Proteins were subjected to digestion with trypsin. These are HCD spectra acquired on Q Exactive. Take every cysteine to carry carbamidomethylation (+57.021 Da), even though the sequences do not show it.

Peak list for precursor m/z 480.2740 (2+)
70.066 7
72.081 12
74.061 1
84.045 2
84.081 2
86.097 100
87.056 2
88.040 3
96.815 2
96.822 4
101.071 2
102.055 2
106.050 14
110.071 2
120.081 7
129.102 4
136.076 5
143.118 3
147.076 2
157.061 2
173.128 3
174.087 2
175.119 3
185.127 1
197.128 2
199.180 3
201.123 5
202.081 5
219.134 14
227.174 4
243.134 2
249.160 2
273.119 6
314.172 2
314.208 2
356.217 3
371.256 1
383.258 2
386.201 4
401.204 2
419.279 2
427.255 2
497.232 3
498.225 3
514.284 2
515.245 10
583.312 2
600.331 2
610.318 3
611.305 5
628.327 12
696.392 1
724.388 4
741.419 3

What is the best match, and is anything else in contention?
NSALEILLS (confidence 0.99)

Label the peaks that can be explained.
immonium E-H2O: 84.045
immonium L/I: 86.097
a(1): 87.056
y(1)-H2O: 88.040
immonium E: 102.055
y(1): 106.050
a(2): 174.087
AL internal: 185.127
IL-CO internal: 199.180
y(2)-H2O: 201.123
b(2): 202.081
y(2): 219.134
IL internal: 227.174
LE internal: 243.134
b(3): 273.119
ALE internal: 314.172
y(3)-H2O: 314.208
LEI internal: 356.217
b(4): 386.201
SALE internal: 401.204
ALEI internal: 427.255
b(5)-H2O: 497.232
b(5)-NH3: 498.225
b(5): 515.245
a(6): 600.331
b(6)-H2O: 610.318
b(6)-NH3: 611.305
b(6): 628.327
b(7)-NH3: 724.388
b(7): 741.419

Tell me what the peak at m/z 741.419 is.
m/z 741.419 corresponds to b(7), i.e. the first 7 residues (NSALEIL), charge 1+.

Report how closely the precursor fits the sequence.
Computed m/z 480.2740, giving -0.1 ppm error.